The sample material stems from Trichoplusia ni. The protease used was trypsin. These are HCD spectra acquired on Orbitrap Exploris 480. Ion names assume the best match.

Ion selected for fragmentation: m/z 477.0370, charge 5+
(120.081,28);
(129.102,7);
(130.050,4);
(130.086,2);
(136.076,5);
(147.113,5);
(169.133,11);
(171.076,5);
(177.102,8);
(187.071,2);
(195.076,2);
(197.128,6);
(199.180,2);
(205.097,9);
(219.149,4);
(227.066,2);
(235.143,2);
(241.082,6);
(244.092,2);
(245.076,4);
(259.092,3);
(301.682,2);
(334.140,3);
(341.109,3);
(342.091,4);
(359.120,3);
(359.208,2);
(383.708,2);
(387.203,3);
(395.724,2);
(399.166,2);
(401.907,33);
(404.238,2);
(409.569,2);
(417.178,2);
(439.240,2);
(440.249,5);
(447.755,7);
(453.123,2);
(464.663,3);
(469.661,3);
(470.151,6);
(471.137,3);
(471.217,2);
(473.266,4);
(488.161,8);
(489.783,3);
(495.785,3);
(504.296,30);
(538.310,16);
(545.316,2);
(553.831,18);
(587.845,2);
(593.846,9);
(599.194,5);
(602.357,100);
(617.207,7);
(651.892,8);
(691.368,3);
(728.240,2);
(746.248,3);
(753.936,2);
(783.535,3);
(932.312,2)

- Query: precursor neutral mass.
  With 1.00728 as the proton mass, (m/z − 1.00728) × 5 = 2380.149 Da.

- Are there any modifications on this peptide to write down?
  Modifications to report: none.

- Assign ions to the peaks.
  147.113 = y1 +K; 404.238 = y7++; 447.755 = y8++ +S; 504.296 = y9++ +I; 553.831 = y10++ +V; 602.357 = y11++ +P; 401.907 = y11+++; 651.892 = y12++ +V; 753.936 = y14++ +GF; 244.092 = b2 +QD; 359.120 = b3 +D; 488.161 = b4 +E; 617.207 = b5 +E; 746.248 = b6 +E; 932.312 = b8 +EG; 129.102 = y1-H2O; 130.086 = y1-NH3; 395.724 = y7-NH3++; 439.240 = y8-NH3++; 495.785 = y9-NH3++; 545.316 = y10-NH3++; 593.846 = y11-NH3++; 227.066 = b2-NH3; 341.109 = b3-H2O; 342.091 = b3-NH3; 470.151 = b4-H2O; 471.137 = b4-NH3; 599.194 = b5-H2O; 728.240 = b6-H2O; 169.133 = int(VP-CO); 177.102 = int(GF-CO); 187.071 = int(EG); 197.128 = int(VP); 205.097 = int(GF); 241.082 = int(EE-H2O); 245.076 = int(DE); 259.092 = int(EE); 334.140 = int(EGF); 120.081 = F immonium

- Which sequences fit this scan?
  QDDEEEEGFVPVISHGRRPGK (prob. 99%)

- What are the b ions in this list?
  b2, b3, b4, b5, b6 and b8.

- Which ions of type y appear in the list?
  y1, y7, y8, y9, y10, y11, y12 and y14.